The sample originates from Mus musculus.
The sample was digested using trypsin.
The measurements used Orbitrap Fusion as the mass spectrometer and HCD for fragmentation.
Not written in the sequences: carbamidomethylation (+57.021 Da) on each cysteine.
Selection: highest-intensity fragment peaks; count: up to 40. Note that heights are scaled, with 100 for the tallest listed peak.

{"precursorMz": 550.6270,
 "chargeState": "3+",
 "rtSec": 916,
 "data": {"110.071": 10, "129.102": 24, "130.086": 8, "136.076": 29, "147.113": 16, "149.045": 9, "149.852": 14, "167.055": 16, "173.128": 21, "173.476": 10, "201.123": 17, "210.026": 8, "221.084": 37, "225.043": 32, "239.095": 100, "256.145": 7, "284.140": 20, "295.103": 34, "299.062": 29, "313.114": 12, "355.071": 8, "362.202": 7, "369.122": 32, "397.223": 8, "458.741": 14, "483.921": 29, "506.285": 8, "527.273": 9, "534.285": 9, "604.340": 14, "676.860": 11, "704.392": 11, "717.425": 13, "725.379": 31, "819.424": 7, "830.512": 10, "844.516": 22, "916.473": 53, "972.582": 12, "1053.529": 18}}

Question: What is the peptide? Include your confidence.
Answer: LSPWIHPDSK(+114.04)VEK (99%)

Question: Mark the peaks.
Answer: 110.071 imm(H); 129.102 y1-H2O; 130.086 y1-NH3; 147.113 y1; 173.128 a2; 201.123 b2; 397.223 int PWI; 458.741 y7++; 483.921 y11+++; 527.273 y8++; 534.285 int PWIH; 676.860 y10++; 704.392 y5; 725.379 y11++; 819.424 y6; 916.473 y7; 1053.529 y8